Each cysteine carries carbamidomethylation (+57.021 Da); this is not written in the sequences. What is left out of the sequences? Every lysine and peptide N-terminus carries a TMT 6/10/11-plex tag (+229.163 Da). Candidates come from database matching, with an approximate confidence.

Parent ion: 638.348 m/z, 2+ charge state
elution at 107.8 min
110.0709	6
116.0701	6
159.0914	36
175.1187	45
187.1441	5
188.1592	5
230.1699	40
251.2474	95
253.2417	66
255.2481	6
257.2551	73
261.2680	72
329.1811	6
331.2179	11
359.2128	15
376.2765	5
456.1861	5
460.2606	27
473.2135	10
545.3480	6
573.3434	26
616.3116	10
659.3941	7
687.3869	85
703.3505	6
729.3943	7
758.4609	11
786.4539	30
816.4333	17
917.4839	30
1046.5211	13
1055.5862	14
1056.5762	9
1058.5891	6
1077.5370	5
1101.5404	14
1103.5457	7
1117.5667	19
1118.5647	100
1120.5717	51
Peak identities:
* 175.12 = y1 +R
* 703.35 = y5
* 816.43 = y6 +I
* 917.48 = y7 +T
* 359.21 = b1 +E
* 460.26 = b2 +T
* 573.34 = b3 +I
* 687.39 = b4 +N
* 786.45 = b5 +V
* 473.21 = y3-17
* 331.22 = a1
* 545.35 = a3
* 659.39 = a4
* 758.46 = a5
* 329.18 = internal TIN
* 159.09 = imm. W
* 230.17 = intact tag
Best hit: ETINVWER
Match confidence: very strong, 99%
Molecular formula: C54[13C]4H91N14[15N]O17; Intensity explained: 40%; Cleavages seen: 6 of 7; Protein's organism: Mytilus galloprovincialis; Measured neutral mass: 1274.681 Da; Order not fixed by the main ion series: W6-E7

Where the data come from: Taxonomy: Mytilus galloprovincialis. Mediterranean mussels were exposed for 7 and 28 days to seawater (control), an acetone solvent control, or 10 µg/L of the flame retardant TDCPP, and their gill proteomes were compared. Gill protein pools from the six treatments were labelled with TMT 6-plex, with one pool per treatment in each of three multiplexed experiments. Each experiment was split into eight high-pH reversed-phase fractions. Experimental condition: run type: fraction series; material: gills; mixed conditions: control, solvent control (acetone) and TDCPP 10 µg/L at 7 and 28 days; extract: high pH reversed-phase peptide fraction; fraction: fraction 3. enzyme=trypsin. Instrument = LTQ Orbitrap Elite.